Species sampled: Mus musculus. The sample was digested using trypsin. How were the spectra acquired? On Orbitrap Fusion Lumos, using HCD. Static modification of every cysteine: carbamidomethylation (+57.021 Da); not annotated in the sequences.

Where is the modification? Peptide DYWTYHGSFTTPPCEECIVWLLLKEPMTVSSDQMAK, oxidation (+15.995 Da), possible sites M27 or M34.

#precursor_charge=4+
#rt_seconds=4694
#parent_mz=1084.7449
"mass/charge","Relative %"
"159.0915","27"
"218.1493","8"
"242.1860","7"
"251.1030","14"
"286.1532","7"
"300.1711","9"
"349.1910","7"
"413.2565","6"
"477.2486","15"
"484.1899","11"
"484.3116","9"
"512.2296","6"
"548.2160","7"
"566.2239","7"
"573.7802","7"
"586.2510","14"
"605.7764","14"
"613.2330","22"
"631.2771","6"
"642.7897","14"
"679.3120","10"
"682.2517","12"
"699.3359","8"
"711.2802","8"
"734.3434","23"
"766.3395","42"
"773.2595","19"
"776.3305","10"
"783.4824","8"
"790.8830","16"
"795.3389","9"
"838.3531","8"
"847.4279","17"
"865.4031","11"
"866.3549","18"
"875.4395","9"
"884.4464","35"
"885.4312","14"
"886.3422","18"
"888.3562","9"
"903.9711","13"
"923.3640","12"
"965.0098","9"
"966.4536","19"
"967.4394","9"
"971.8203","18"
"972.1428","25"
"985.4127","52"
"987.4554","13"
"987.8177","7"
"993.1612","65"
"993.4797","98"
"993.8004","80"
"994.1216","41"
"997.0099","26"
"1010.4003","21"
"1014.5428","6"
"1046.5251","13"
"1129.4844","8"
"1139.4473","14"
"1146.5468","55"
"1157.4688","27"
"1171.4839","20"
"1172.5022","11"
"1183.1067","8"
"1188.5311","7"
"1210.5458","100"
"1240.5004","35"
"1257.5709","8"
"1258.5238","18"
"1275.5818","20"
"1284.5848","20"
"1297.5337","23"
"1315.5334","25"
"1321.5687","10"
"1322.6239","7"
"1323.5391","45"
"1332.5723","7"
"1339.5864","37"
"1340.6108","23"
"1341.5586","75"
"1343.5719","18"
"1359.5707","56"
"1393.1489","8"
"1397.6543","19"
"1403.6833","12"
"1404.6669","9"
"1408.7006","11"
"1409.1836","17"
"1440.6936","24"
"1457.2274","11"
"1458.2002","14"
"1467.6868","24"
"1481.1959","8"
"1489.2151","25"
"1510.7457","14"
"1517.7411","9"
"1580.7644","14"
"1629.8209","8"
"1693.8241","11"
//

y4 at 477.2486, y7 at 766.3395 and y9 at 966.4536: consistent with M27, not with M34. The peptide is DYWTYHGSFTTPPCEECIVWLLLKEPM(+15.99)TVSSDQMAK, with the modification on M27.

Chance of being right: 0.99
Identified fragments: 159.0915: immonium W; 218.1493: y2; 242.1860: int. LK; 251.1030: a2; 286.1532: int. VW; 300.1711: int. WL; 349.1910: y3; 413.2565: int. WLL; 477.2486: y4; 484.3116: int. LLKE; 548.2160: b4-H2O; 566.2239: b4; 573.7802: y11-CH4SO(2+); 605.7764: y11(2+); 613.2330: int. PPCEE; 679.3120: y6; 711.2802: b5-H2O; 734.3434: y13(2+); 766.3395: y7; 773.2595: int. PPCEEC; 790.8830: y14(2+); 838.3531: a6; 847.4279: y15(2+); 865.4031: y8; 866.3549: b6; 903.9711: y16(2+); 923.3640: b7; 965.0098: y17-CH4SO(2+); 966.4536: y9; 997.0099: y17(2+); 1010.4003: b8; 1139.4473: b9-H2O; 1146.5468: y11-CH4SO; 1157.4688: b9; 1172.5022: b19(2+); 1183.1067: y20(2+); 1210.5458: y11; 1240.5004: b10-H2O; 1257.5709: y32(3+); 1258.5238: b10; 1275.5818: y12-CH4SO; 1321.5687: y12-H2O; 1339.5864: y12; 1341.5586: b11-H2O; 1359.5707: b11; 1403.6833: y13-CH4SO; 1440.6936: y24(2+); 1467.6868: y13; 1489.2151: y25(2+); 1580.7644: y14; 1693.8241: y15